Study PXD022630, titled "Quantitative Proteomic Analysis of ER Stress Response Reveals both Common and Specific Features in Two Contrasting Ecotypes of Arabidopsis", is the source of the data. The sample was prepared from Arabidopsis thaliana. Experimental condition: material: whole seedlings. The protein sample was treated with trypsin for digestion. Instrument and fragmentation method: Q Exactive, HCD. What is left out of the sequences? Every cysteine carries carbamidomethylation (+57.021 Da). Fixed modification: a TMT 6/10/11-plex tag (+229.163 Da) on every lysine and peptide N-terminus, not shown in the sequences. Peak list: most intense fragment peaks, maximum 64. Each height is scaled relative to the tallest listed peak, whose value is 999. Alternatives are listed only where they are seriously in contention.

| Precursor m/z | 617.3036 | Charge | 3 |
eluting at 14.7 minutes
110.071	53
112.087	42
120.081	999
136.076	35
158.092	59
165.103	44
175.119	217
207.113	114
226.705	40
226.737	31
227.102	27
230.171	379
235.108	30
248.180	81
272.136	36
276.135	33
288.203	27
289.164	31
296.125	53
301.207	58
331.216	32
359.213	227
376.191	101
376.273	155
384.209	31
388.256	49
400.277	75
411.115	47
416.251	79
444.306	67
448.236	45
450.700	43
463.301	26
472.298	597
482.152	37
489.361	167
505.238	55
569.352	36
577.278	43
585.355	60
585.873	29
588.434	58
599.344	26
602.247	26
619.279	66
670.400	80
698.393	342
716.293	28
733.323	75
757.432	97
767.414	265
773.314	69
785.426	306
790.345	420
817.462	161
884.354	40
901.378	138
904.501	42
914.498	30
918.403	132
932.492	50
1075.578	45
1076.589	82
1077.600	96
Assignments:
y1 175.119
y2 289.164
y3 376.191
y4 505.238
y5 619.279
y6 733.323
y7 790.345
y8 918.403
b1 359.213
b2 472.298
b3 569.352
b4 698.393
b5 785.426
b6 932.492
y1-NH3 158.092
y2-NH3 272.136
y5-NH3 602.247
y6-NH3 716.293
y7-NH3 773.314
y8-NH3 901.378
y8-H2O²⁺ 450.700
b5-H2O 767.414
a1 331.216
a2 444.306
a4 670.400
a5 757.432
a6 904.501
int(SF-CO) 207.113
int(PE) 227.102
int(SF) 235.108
int(FQ) 276.135
imm(R-NH3) 112.087
imm(F) 120.081
intact tag 230.171
Top candidate: ELPESFQGNNESNR
Estimated confidence: confident
Calculated mass: 1848.8805 Da
Matched intensity: 74%
Backbone bonds with an ion: 13 of 13
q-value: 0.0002